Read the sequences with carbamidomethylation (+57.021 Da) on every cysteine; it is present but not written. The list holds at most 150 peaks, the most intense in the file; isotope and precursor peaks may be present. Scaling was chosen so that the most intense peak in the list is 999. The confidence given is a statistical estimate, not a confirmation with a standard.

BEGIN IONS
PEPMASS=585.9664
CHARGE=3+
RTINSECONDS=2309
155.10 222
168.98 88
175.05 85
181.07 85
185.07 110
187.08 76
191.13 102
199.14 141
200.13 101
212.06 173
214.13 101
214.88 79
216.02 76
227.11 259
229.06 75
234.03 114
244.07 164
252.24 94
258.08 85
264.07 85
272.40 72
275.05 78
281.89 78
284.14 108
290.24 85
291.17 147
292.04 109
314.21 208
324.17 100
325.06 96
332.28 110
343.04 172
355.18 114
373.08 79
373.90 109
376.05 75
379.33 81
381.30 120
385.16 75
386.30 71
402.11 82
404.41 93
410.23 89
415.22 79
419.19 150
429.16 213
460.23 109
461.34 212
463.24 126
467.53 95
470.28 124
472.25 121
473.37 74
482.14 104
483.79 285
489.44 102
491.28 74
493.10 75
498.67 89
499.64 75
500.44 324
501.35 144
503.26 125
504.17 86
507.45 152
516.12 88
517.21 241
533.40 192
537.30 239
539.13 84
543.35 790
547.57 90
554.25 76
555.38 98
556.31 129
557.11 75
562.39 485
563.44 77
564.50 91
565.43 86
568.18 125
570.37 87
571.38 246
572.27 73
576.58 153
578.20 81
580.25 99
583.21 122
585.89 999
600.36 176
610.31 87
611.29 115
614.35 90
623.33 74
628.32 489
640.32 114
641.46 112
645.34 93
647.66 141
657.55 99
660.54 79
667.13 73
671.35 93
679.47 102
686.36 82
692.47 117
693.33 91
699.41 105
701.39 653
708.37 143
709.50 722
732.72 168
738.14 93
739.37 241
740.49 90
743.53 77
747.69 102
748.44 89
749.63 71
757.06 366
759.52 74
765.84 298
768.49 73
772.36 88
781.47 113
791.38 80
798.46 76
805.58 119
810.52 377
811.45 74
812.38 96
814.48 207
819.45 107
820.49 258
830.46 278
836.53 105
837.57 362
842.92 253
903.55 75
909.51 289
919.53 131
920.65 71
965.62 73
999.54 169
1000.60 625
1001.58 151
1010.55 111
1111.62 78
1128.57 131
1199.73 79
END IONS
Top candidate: AGPESDAQYQFTGIK[Label:13C(6)15N(2)]K[Label:13C(6)15N(2)] (almost certain, 99%)
PTMs: a heavy SILAC label on K15 and a heavy SILAC label on K16
Elemental formula: C65[13C]12H118N16[15N]4O26
Monoisotopic mass: 1754.8810 Da
Precursor error: -2.1 ppm
Matched intensity: 30%
Bond coverage: 14 of 15
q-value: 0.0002
Species: Homo sapiens
Neutral mass: 1754.877 Da
Order taken from the database: S5-D6
Peaks accounted for:
y1 +K[Label:13C(6)15N(2)] 155.10
y2 +K[Label:13C(6)15N(2)] 291.17
y3 +I 404.41
y4 +G 461.34
y5 +T 562.39
y6 +F 709.50
y7 +Q 837.57
y8 +Y 1000.60
y9 +Q 1128.57
y10 +A 1199.73
y12^2 +SD 701.39
y13^2 +E 765.84
y14^2 +P 814.48
y14^3 543.35
y15^2 +G 842.92
b4 355.18
b7 +SDA 628.32
b9^2 +QY 460.23
y7-NH3 820.49
b7-H2O 610.31
y6-NH3 or y12-H2O^2 692.47
y5+i 563.44
y8+i 1001.58

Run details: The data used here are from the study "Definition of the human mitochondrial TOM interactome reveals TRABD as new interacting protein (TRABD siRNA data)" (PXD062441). Organism(s): Homo sapiens. Enzymatic digestion was performed using trypsin. The instrument was Orbitrap Ascend, and the fragmentation method was HCD. Expect fragment mass errors of up to 0.5 m/z.